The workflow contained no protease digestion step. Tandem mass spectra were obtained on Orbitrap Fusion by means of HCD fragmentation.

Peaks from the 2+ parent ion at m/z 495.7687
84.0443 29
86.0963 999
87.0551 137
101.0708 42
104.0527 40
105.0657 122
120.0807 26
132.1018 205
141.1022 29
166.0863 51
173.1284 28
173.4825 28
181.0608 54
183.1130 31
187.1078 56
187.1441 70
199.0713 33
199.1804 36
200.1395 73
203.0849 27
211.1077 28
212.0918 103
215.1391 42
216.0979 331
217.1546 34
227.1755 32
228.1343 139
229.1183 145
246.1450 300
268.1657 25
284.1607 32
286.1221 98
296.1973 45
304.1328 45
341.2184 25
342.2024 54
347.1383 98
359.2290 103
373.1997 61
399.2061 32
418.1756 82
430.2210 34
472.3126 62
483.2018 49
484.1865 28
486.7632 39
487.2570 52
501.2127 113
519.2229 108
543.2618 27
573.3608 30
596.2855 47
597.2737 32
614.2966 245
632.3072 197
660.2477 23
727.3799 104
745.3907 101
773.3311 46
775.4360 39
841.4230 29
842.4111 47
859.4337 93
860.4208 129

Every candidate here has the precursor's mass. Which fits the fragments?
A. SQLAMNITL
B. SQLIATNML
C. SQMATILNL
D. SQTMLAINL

C; SQMATILNL. Match counts for b and y ions: 4 for A, 4 for B, 13 for C and 8 for D.

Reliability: secure
Peak annotations:
mz,ion
84.04,imm(Q-NH3)
86.10,imm(L/I)
87.06,imm(N)
101.07,imm(Q)
104.05,imm(M)
132.10,y1
187.14,int(TI-CO)
199.07,b2-NH3
199.18,int(IL-CO)
203.08,int(MA)
215.14,int(TI)
216.10,b2
227.18,int(IL)
228.13,y2-H2O
229.12,y2-NH3
246.15,y2
286.12,int(MAT-H2O)
304.13,int(MAT)
341.22,y3-H2O
342.20,y3-NH3
347.14,b3
359.23,y3
418.18,b4
472.31,y4
486.76,p-H2O 2+
487.26,p-NH3 2+
501.21,b5-H2O
519.22,b5
573.36,y5
614.30,b6-H2O
632.31,b6
727.38,b7-H2O
745.39,b7
775.44,y7
841.42,b8-H2O
842.41,b8-NH3
859.43,b8